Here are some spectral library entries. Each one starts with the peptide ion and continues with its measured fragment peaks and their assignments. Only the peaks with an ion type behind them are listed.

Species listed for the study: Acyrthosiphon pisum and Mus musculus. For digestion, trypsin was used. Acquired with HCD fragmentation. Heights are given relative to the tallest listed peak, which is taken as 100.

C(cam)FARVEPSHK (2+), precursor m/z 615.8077
110.07  100 [immonium H]
120.08  1 [immonium F]
129.10  14 [y1-H2O]
130.09  12 [y1-NH3]
133.04  4 [a1]
147.11  12 [y1]
197.10  2 [SH-CO internal]
225.10  3 [SH internal]
266.16  9 [y2-H2O]
280.11  13 [a2]
284.17  11 [y2]
304.14  1 [PSH-H2O internal]
308.11  5 [b2]
322.15  2 [PSH internal]
353.19  1 [y3-H2O]
371.20  3 [y3]
379.14  4 [b3]
382.18  4 [b6++]
430.71  2 [b7++]
450.25  3 [y4-H2O]
456.26  1 [ARVE internal]
465.22  1 [b8-H2O++]
468.26  9 [y4]
518.22  4 [b4-NH3]
533.75  2 [b9-H2O++]
535.24  8 [b4]
542.75  4 [b9++]
579.29  1 [y5-H2O]
597.30  1 [y5]
606.32  4 [a5]
606.80  8 [prec-H2O++]
634.31  3 [b5]
696.37  2 [y6]
735.36  15 [a6]
746.33  4 [b6-NH3]
763.36  45 [b6]
835.44  1 [y7-NH3]
860.41  4 [b7]
906.48  3 [y8-NH3]
919.45  37 [a8]
923.51  4 [y8]
929.43  28 [b8-H2O]
947.44  55 [b8]
1056.50  13 [a9]
1066.49  1 [b9-H2O]
1084.50  11 [b9]
P(correct): 0.99

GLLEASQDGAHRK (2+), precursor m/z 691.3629
110.07  15 [immonium H]
129.10  4 [y1-H2O]
143.12  49 [a2]
147.11  2 [y1]
159.08  3 [AS internal]
171.11  37 [b2]
173.09  2 [EA-CO internal]
183.08  2 [EA-H2O internal]
199.18  3 [LL-CO internal]
201.09  2 [EA internal]
215.14  14 [LE-CO internal]
216.10  4 [SQ internal]
227.18  3 [LL internal]
243.13  31 [LE internal]
244.09  3 [QD internal]
266.19  3 [b3-H2O]
284.20  29 [b3]
303.21  11 [y2]
314.17  8 [LEA internal]
331.12  3 [SQD internal]
385.24  4 [a4]
397.70  4 [y7-NH3++]
406.21  2 [y7++]
413.24  6 [b4]
423.25  4 [y3-NH3]
440.27  11 [y3]
440.72  3 [y8-H2O++]
449.73  7 [y8++]
456.28  4 [a5]
476.24  2 [y9-H2O++]
484.28  2 [b5]
485.25  15 [y9++]
511.31  5 [y4]
540.76  12 [y10-H2O++]
549.77  13 [y10++]
551.30  8 [y5-NH3]
568.33  77 [y5]
597.30  3 [y11-H2O++]
606.31  16 [y11++]
665.35  3 [y6-H2O]
666.33  4 [y6-NH3]
682.35  2 [prec-H2O++]
683.36  30 [y6]
793.41  3 [y7-H2O]
794.39  7 [y7-NH3]
811.42  29 [y7]
880.44  7 [y8-H2O]
881.42  10 [y8-NH3]
898.45  85 [y8]
951.47  9 [y9-H2O]
952.46  8 [y9-NH3]
969.49  100 [y9]
1080.52  19 [y10-H2O]
1081.50  10 [y10-NH3]
1098.53  80 [y10]
1193.60  2 [y11-H2O]
1194.59  4 [y11-NH3]
1211.61  24 [y11]
P(correct): 0.99

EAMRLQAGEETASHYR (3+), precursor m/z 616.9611
110.07  46 [immonium H]
129.07  16 [AG internal]
136.08  14 [immonium Y]
158.09  8 [y1-NH3]
159.08  11 [AS internal]
173.09  39 [a2]
175.12  62 [y1]
183.08  12 [b2-H2O]
187.07  28 [GE internal]
201.09  12 [b2]
225.10  19 [SH internal]
238.12  15 [y3++]
258.11  11 [AGE internal]
281.64  19 [y4++]
317.16  9 [y5++]
321.16  9 [y2-NH3]
338.18  32 [y2]
367.68  11 [y6++]
423.20  10 [y7-H2O++]
458.21  12 [y3-NH3]
470.22  41 [b4-H2O]
475.24  33 [y3]
488.23  19 [b4]
545.25  9 [y4-NH3]
562.27  90 [y4]
583.30  28 [b5-H2O]
601.32  9 [b5]
633.31  92 [y5]
701.38  13 [a6]
711.36  40 [b6-H2O]
716.35  11 [y6-H2O]
729.37  39 [b6]
734.36  100 [y6]
772.41  23 [a7]
782.40  13 [b7-H2O]
800.41  16 [b7]
816.39  8 [y14-NH3++]
824.90  12 [y14++]
825.40  20 [y14++ M+1]
829.43  12 [a8]
839.42  25 [b8-H2O]
845.39  22 [y7-H2O]
857.43  44 [b8]
860.41  15 [y15++]
863.40  56 [y7]
958.48  29 [a9]
968.46  19 [b9-H2O]
986.47  44 [b9]
992.44  15 [y8]
1031.45  8 [y9-H2O]
1049.46  25 [y9]
1087.52  16 [a10]
1115.52  17 [b10]
1120.49  28 [y10]
P(correct): 0.99